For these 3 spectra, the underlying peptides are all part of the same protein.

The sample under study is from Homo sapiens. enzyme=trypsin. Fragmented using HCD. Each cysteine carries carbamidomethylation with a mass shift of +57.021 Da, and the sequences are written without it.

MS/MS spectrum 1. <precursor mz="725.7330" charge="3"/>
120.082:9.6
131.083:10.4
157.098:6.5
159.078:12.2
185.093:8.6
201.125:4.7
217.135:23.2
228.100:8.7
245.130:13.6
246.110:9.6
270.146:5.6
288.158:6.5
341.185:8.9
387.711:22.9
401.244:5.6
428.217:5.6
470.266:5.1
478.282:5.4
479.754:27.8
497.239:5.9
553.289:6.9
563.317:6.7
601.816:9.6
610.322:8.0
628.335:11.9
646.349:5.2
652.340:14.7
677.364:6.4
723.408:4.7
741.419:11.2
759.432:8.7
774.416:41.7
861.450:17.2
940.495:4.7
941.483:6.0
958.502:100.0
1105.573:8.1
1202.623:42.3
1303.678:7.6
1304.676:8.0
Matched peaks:
563.317	y5
677.364	y6
774.416	y7
387.711	y7(2+)
861.450	y8
958.502	y9
479.754	y9(2+)
1105.573	y10
553.289	y10(2+)
1202.623	y11
601.816	y11(2+)
1303.678	y12
652.340	y12(2+)
159.078	b2
246.110	b3
646.349	b7
759.432	b8
940.495	y9-H2O
941.483	y9-NH3
228.100	b3-H2O
341.185	b4-H2O
428.217	b5-H2O
628.335	b7-H2O
741.419	b8-H2O
131.083	a2
157.098	internal-PS-CO
185.093	internal-PS
201.125	internal-SL
217.135	internal-PF-CO
245.130	internal-PF
270.146	internal-SLS-H2O
288.158	internal-SLS
401.244	internal-LSSL
120.082	immonium F
1304.676	y12+i
Assignment: SASLSSLLITPFPSPNSSLTR
Match probability: 0.99

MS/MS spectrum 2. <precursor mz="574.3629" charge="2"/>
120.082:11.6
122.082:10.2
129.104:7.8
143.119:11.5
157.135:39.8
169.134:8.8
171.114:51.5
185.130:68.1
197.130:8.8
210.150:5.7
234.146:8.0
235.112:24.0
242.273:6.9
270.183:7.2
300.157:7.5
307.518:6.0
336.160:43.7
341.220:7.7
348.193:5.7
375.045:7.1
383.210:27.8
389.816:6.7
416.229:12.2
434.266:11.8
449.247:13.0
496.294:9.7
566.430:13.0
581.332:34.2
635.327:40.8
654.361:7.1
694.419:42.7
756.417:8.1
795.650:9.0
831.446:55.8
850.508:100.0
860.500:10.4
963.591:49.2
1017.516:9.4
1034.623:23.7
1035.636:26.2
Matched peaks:
234.146	y2
434.266	y4
581.332	y5
694.419	y6
850.508	y8
963.591	y9
1034.623	y10
185.130	b2
129.104	y1-H2O
157.135	a2
143.119	internal-IG-CO
171.114	internal-IG
270.183	internal-IGV
341.220	internal-AIGV
348.193	internal-IFS
120.082	immonium F
Assignment: IAIGVIFSLSK
Match probability: 0.99

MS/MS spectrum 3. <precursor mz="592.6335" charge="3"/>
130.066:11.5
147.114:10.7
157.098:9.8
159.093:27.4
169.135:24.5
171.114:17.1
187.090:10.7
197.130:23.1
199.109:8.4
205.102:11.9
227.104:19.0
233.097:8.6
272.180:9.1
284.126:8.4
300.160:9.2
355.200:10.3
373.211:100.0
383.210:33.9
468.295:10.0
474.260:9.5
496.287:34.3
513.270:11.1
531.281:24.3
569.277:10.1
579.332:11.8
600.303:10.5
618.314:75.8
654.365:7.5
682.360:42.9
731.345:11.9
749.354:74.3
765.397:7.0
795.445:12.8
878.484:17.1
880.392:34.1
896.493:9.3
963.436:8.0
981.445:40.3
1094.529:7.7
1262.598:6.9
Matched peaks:
147.114	y1
373.211	y3
474.260	y4
531.281	y5
618.314	y6
749.354	y7
880.392	y8
981.445	y9
1094.529	y10
171.114	b2
300.160	b3
682.360	b6
795.445	b7
896.493	b8
355.200	y3-H2O
513.270	y5-H2O
600.303	y6-H2O
731.345	y7-H2O
963.436	y9-H2O
1262.598	y11-H2O
878.484	b8-H2O
654.365	a6
169.135	internal-PV-CO
197.130	internal-PV
199.109	internal-TP
205.102	internal-TM-CO
227.104	internal-EP
233.097	internal-TM
284.126	internal-GEP
383.210	internal-PVW
159.093	immonium W
Assignment: IGEPVWLTMMSGTPEK
Match probability: 0.99

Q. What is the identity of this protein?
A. Folliculin-interacting protein 1 (FNIP1, Q8TF40).

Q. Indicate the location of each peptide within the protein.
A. SASLSSLLITPFPSPNSSLTR (259-279), IAIGVIFSLSK (330-340), IGEPVWLTMMSGTPEK (413-428).

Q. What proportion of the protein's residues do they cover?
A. Residue count: 48 covered of 1166 total (4%).